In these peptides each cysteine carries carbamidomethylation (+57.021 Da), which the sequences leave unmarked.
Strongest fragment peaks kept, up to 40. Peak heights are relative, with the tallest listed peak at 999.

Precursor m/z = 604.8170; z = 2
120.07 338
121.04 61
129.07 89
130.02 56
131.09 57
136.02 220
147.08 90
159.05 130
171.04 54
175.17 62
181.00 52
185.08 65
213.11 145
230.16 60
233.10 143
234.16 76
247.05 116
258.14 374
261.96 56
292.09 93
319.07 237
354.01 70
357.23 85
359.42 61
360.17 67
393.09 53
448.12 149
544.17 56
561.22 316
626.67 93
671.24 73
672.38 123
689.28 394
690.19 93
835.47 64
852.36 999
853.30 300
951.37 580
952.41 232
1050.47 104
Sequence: TGVVYQIEGSR (prob. 99%)
Modifications: none
Theoretical neutral mass: 1207.6197 Da
Precursor mass error: -0.2 ppm
Matched intensity: 72%
Neutral mass: 1207.619 Da
What each peak is: 131.09 [a2], 136.02 [Y immonium], 159.05 [b2], 175.17 [y1], 230.16 [a3], 258.14 [b3], 261.96 [y2], 319.07 [y3], 357.23 [b4], 448.12 [y4], 544.17 [y5-NH3], 561.22 [y5], 671.24 [y6-H2O], 689.28 [y6], 690.19 [y6 iso1], 835.47 [y7-NH3], 852.36 [y7], 853.30 [y7 iso1], 951.37 [y8], 952.41 [y8 iso1], 1050.47 [y9]

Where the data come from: Cleavage enzyme: trypsin. Fragmentation = HCD. Fragments were measured at unit resolution, so match them within 0.5 m/z.